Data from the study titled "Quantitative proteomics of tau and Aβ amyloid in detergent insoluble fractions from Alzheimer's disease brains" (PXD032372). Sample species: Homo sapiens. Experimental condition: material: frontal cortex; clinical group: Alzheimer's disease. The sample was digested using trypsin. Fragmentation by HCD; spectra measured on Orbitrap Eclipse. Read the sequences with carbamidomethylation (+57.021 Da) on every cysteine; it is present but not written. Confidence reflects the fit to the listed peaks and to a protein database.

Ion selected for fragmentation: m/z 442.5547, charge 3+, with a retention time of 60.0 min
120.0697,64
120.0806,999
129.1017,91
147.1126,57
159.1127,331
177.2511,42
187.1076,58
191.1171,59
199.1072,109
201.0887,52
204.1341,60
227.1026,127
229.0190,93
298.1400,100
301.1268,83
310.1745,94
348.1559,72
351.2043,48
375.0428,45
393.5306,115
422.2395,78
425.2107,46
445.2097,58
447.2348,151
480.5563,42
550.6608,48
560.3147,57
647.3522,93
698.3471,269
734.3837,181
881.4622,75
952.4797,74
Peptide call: FPEAFSSIHYK
Certainty: 0.99
Calculated mass: 1324.6452 Da; Protein's organism: Homo sapiens; Stretches of unproven order: P2-E3
Explained peaks:
120.0697,64 [?]
120.0806,999 [immonium F]
129.1017,91 [y1-H2O]
147.1126,57 [y1]
159.1127,331 [?]
177.2511,42 [?]
187.1076,58 [?]
191.1171,59 [?]
199.1072,109 [internal-PE-CO]
201.0887,52 [internal-EA]
204.1341,60 [?]
227.1026,127 [internal-PE]
229.0190,93 [?]
298.1400,100 [internal-PEA]
301.1268,83 [internal-HY]
310.1745,94 [y2]
348.1559,72 [internal-EAF]
351.2043,48 [?]
375.0428,45 [?]
393.5306,115 [y10³⁺]
422.2395,78 [?]
425.2107,46 [internal-SSIH]
445.2097,58 [b4]
447.2348,151 [y3]
480.5563,42 [?]
550.6608,48 [?]
560.3147,57 [y4]
647.3522,93 [y5]
698.3471,269 [?]
734.3837,181 [y6]
881.4622,75 [y7]
952.4797,74 [y8]